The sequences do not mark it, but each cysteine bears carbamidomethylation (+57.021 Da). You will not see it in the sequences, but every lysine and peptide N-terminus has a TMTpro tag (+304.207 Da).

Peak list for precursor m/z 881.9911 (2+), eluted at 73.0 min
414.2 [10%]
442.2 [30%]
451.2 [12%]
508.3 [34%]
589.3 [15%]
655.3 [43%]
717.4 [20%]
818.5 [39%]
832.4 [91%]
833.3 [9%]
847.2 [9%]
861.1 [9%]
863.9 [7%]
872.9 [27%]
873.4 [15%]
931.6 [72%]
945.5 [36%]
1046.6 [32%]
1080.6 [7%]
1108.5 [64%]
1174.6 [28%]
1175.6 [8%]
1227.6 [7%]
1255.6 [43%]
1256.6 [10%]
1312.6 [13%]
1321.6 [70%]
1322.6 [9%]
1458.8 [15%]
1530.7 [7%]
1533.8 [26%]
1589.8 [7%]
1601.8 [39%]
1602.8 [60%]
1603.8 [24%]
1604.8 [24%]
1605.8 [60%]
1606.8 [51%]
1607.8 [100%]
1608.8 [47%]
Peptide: HFQDLYFGK (confidence 99%)
Elemental formula: C72[13C]14H125N15[15N]4O20; Monoisotopic mass: 1761.9699 Da; Bond coverage: 8 of 8; Protein: Putative secreted protease (KY5_3060c, A0A291Q939); Protein positions: 175-183; Protein's organism: Streptomyces formicae; Neutral mass: 1761.968 Da; Order not fixed by the main ion series: none
Explained peaks: 451.2 [y_1]; 508.3 [y_2]; 655.3 [y_3]; 818.5 [y_4]; 931.6 [y_5]; 1046.6 [y_6]; 1174.6 [y_7]; 1321.6 [y_8]; 442.2 [b_1]; 589.3 [b_2]; 717.4 [b_3]; 832.4 [b_4]; 945.5 [b_5]; 1108.5 [b_6]; 1255.6 [b_7]; 1312.6 [b_8]; 414.2 [a_1]; 1080.6 [a_6]; 1227.6 [a_7]; 872.9 [p-H2O++]; 833.3 [b_4 M+1]; 1175.6 [y_7 M+1]; 1256.6 [b_7 M+1]; 1322.6 [y_8 M+1]

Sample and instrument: The material is from Streptomyces formicae. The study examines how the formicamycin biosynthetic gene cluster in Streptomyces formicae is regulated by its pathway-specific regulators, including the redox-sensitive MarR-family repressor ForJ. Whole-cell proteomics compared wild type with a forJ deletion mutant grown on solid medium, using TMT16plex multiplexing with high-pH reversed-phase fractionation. The sample: material: whole-cell biomass; medium: SFM agar; time: 5 days growth. The digest was prepared with trypsin. For these measurements the instrument was Orbitrap Eclipse and fragmentation was done by CID. MS2 resolution: low (0.5 m/z tolerance).